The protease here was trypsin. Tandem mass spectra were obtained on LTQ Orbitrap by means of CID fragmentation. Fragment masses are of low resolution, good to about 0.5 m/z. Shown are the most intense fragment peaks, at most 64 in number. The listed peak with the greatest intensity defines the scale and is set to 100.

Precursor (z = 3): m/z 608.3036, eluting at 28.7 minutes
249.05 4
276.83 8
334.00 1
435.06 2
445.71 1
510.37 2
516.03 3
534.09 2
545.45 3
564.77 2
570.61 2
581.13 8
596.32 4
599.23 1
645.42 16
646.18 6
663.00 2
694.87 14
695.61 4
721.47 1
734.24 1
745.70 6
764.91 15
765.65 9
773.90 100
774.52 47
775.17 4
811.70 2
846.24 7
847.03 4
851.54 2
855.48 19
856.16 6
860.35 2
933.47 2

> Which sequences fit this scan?
IYGTVEARPDWC(+57.02)ISR
Reliability: 99%
Alternative assignments: -

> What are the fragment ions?
933.47 [y7] | 545.45 [y8^2+] | 581.13 [y9^2+] | 645.42 [y10^2+] | 694.87 [y11^2+] | 745.70 [y12^2+] | 773.90 [y13^2+] | 855.48 [y14^2+] | 276.83 [b2] | 534.09 [b5] | 734.24 [b7] | 764.91 [y13-H2O^2+] | 846.24 [y14-H2O^2+] | 249.05 [a2]

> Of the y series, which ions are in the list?
y7, y8, y9, y10, y11, y12, y13 and y14.

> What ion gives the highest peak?
m/z: 773.90 | Ion: y13^2+ | Description: the last 13 residues (GTVEARPDWCISR), charge 2+